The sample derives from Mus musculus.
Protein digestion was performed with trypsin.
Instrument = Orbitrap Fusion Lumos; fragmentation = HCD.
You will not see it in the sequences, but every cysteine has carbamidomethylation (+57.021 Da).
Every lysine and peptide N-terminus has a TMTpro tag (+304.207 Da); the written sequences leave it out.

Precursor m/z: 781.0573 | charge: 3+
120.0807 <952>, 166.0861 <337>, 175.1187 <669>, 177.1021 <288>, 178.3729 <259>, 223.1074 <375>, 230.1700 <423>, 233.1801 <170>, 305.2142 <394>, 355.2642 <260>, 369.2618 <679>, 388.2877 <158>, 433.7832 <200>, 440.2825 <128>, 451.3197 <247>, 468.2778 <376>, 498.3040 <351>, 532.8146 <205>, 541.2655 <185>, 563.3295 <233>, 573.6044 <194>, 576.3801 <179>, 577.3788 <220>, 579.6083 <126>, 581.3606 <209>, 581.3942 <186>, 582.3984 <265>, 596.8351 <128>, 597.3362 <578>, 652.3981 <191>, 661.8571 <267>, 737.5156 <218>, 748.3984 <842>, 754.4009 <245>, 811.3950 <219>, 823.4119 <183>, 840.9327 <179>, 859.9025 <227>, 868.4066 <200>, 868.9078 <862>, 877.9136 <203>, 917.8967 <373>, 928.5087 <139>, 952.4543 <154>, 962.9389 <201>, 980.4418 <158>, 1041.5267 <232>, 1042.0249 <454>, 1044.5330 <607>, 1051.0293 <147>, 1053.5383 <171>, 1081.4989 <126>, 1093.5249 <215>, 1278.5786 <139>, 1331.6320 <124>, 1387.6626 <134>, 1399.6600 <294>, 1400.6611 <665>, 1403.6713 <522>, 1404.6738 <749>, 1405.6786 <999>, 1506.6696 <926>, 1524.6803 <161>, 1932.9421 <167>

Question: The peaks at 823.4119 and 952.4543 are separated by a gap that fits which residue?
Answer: The difference is 129.0424, which corresponds to glutamate (E), residue mass 129.0426.

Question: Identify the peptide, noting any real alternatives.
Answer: {"KPMS(+79.97)QEEMEFIQR": 0.99}

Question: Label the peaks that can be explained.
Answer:
* 120.08 = immonium F
* 175.12 = y1+
* 305.21 = whole tag
* 369.26 = b1++
* 563.33 = y4+
* 737.52 = b1+
* 748.40 = parent-H3PO4+++
* 823.41 = y6+
* 840.93 = b9-H3PO4++
* 952.45 = y7+
* 1081.50 = y8+
* 1278.58 = y10-H3PO4+
* 1506.67 = y12-H3PO4+